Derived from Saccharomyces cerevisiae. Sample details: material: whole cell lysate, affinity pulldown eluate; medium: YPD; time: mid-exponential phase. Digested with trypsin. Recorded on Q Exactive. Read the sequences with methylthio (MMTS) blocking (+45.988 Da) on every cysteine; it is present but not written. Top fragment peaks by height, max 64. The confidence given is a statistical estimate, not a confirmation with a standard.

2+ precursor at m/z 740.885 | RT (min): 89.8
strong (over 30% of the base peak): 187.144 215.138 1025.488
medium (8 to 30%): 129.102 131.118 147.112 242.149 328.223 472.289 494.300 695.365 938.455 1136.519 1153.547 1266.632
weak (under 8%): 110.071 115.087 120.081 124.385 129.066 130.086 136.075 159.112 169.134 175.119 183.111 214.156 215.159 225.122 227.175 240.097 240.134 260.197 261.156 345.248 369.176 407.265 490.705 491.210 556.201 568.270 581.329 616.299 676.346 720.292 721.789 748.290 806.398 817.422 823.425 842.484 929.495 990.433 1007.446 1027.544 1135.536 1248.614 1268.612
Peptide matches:
* TILQSDQNSSFIK (99%)
Molecular formula: C64H105N17O23
Calculated mass: 1479.7569 Da
Intensity explained: 81%
Protein's organism: Saccharomyces cerevisiae
Order not fixed by the main ion series: T1-I2
Peaks accounted for: 120.081 is imm F, 129.102 is y1-H2O, 130.086 is y1-NH3, 147.112 is y1, 187.144 is a2, 214.156 is int(LQ-CO), 215.138 is b2, 227.175 is int(IL), 242.149 is int(LQ), 260.197 is y2, 328.223 is b3, 407.265 is y3, 494.300 is y4, 568.270 is y10-H2O^2, 581.329 is y5, 695.365 is y6, 806.398 is y7-NH3, 823.425 is y7, 938.455 is y8, 1025.488 is y9, 1135.536 is y10-H2O, 1136.519 is y10-NH3, 1153.547 is y10, 1248.614 is y11-H2O, 1266.632 is y11